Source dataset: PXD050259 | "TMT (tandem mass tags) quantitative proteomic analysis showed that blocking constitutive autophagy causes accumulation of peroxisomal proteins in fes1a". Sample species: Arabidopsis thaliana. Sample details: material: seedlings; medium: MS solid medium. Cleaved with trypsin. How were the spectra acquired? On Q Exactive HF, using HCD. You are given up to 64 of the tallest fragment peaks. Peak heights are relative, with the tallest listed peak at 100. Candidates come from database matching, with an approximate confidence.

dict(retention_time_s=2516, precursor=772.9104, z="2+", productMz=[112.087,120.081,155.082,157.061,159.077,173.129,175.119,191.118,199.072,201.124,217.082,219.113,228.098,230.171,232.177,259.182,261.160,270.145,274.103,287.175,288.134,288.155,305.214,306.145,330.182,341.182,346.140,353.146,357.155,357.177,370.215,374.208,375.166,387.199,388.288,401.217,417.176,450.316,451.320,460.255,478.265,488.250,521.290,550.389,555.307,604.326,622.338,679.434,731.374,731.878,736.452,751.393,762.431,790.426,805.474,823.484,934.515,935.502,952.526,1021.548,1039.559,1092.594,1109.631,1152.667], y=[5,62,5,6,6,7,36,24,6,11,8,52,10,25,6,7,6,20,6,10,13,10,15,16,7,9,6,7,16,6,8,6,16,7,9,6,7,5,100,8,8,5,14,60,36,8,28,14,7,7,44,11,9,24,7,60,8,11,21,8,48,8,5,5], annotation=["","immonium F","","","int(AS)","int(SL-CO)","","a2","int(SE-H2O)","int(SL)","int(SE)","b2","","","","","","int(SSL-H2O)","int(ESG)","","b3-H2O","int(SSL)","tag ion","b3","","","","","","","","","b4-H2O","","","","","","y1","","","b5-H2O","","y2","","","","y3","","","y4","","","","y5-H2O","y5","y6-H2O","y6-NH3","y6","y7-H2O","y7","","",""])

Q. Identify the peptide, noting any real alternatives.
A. FASSLSESGEVK[+304.2071] (secure)

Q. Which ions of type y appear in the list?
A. y1, y2, y3, y4, y5, y6 and y7.

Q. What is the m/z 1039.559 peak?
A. m/z 1039.559 is identified as y7, representing the last 7 residues (SESGEVK), charge 1+.

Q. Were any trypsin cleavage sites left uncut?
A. No site was missed.